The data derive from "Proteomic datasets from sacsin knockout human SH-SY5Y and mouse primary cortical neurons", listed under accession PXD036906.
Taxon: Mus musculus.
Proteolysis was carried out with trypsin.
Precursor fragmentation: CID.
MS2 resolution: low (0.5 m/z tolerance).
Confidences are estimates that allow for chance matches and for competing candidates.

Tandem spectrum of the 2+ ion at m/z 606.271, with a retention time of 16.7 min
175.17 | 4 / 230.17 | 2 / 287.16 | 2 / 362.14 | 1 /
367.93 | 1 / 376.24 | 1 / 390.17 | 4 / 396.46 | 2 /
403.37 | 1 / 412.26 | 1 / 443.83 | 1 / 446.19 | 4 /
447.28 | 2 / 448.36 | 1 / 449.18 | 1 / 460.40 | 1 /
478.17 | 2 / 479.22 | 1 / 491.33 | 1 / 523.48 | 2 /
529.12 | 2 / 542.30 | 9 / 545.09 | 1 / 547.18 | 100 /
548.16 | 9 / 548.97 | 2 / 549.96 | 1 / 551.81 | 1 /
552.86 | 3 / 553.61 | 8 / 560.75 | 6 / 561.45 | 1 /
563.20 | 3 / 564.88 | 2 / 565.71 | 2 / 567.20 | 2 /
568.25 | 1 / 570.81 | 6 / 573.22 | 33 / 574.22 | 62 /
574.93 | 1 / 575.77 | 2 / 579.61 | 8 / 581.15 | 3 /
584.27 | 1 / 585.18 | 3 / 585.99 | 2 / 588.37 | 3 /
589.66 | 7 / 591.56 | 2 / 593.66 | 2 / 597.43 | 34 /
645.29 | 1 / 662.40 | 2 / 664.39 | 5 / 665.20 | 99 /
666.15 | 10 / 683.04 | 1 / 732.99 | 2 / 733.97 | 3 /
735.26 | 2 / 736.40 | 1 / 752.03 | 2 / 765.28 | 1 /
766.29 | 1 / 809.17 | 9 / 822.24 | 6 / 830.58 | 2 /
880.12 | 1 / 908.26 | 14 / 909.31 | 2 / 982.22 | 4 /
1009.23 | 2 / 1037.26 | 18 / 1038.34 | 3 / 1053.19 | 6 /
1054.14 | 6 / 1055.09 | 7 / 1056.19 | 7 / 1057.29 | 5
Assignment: [+229.1629]-C[+57.0215]C[+57.0215]DSGVER (99%)
Modified residues: a TMT 6/10/11-plex tag on the N-terminus, carbamidomethylation on C1 and carbamidomethylation on C2
Share of listed intensity explained: 54%
Cleavages seen: 5 of 7
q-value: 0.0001
Source protein: E3 ubiquitin-protein ligase listerin (Ltn1, Q6A009)
Protein positions: 691-698
Taxon: Mus musculus
Measured neutral mass: 1210.527 Da
Peak annotations: y1 at 175.17; b1 at 390.17; y5-H2O at 529.12; y5 at 547.18; y5 iso1 at 548.16; precursor-H2O++ at 597.43; b3 at 665.20; b3 iso1 at 666.15; b5 at 809.17; y7 at 822.24; b6 at 908.26; b6 iso1 at 909.31; b7 at 1037.26; b7 iso1 at 1038.34